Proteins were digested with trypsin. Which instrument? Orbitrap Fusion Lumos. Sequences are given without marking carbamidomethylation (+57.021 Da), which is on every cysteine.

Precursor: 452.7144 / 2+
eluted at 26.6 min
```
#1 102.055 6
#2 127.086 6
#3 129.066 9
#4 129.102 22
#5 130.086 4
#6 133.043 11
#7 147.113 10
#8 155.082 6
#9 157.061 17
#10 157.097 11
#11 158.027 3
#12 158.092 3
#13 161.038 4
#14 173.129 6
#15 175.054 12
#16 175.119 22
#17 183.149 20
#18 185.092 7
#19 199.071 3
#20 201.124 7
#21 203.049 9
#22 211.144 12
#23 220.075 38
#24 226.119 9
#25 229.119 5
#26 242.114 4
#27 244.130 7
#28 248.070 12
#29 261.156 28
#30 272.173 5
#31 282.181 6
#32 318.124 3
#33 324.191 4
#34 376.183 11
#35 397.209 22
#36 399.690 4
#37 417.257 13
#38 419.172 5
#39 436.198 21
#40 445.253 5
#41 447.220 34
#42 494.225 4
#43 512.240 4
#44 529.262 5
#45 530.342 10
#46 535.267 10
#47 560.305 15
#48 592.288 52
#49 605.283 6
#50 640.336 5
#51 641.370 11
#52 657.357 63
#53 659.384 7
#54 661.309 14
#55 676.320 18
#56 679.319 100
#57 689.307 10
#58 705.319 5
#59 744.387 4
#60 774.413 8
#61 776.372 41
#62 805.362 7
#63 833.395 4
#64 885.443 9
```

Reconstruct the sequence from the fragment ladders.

Precursor m/z = 452.7144, charge = 2+, neutral mass = 903.414 Da.

Reading from the C-terminal end, the y series starts at water plus a proton (19.018):
y1 147.113: +128.095 = K
y2 261.156: +114.043 = N
y3 376.183: +115.027 = D
y4 447.220: +71.037 = A
y5 560.305: +113.085 = L/I
y6 657.357: +97.052 = P
y7 744.387: +87.030 = S
MH+ minus the last y ion: 160.03 = C(+57.02)

The peptide in the match is CSPIADNK, at 903.412 Da by calculation. The masses do not tell L from I, so that choice is not read from the ladders.

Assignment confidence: 99%
Peak identities: 147.11 y1 | 261.16 y2 | 376.18 y3 | 447.22 y4 | 560.31 y5 | 657.36 y6 | 744.39 y7 | 248.07 b2 | 129.10 y1-H2O | 130.09 y1-NH3 | 244.13 y2-NH3 | 640.34 y6-NH3 | 133.04 a1 | 220.08 a2 | 282.18 internal PIA | 397.21 internal PIAD
Apparently also in the isolation window: AGPSGVTCR [z=2] - 129.07 b2 | 175.12 y1 | 226.12 b3 | 436.20 y3 | 535.27 y4 | 592.29 y5 | 679.32 y6 | 776.37 y7 | 833.40 y8